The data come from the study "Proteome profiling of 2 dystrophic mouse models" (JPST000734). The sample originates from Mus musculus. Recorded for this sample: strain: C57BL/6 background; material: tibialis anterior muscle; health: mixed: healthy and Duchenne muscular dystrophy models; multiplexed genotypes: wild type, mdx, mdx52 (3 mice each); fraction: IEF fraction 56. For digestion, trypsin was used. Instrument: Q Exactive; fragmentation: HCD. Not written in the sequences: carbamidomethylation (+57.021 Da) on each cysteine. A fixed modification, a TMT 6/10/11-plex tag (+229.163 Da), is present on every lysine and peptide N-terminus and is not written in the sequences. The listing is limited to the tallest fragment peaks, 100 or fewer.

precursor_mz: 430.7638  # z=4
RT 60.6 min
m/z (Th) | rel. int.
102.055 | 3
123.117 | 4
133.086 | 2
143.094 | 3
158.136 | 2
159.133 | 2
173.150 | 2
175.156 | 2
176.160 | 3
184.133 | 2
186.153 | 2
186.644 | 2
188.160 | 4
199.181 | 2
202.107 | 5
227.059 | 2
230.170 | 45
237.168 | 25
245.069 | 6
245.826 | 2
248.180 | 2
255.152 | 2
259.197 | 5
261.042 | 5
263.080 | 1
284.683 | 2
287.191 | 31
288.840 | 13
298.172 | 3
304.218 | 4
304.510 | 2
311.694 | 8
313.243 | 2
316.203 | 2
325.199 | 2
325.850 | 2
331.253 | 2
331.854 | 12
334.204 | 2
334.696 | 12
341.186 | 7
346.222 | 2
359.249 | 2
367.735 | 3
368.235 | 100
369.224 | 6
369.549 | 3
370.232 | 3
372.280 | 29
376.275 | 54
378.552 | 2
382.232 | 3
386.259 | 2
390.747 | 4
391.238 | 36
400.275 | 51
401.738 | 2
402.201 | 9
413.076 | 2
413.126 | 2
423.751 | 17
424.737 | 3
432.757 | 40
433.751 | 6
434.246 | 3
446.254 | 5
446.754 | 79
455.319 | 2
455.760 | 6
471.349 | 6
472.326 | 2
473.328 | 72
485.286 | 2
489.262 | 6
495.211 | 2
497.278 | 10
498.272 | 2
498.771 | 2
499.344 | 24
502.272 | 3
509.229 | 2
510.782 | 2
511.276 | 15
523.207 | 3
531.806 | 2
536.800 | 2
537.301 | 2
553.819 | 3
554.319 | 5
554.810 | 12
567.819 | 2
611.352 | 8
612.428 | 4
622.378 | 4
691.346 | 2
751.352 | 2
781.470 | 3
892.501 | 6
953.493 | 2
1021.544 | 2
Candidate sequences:
  GIVLLEELLPK with a calcium ion in place of two protons (+37.947 Da); the site is not settled (probable, 90%)
Taxon: Mus musculus | Measured neutral mass: 1719.026 Da
Ion assignments: y_1 +K 376.275, y_2 +P 473.328, y_2^2+ 237.168, y_6^2+ 498.272, y_7^2+ +L 554.810, y_8^2+ +L 611.352, b_1 +G 287.191, b_2 +I 400.275, b_3 +V 499.344, b_4 +L 612.428, b_6 +LE[Cation:Ca] 892.501, b_7 +E 1021.544, y_1-NH3 359.249, y_2-H2O 455.319, y_6-H2O^2+ 489.262, a_1 259.197, a_2 372.280, a_3 471.349, int LLE[Cation:Ca]E 523.207, E immonium 102.055, tag ion 230.170, y_6^2+ M+1 498.771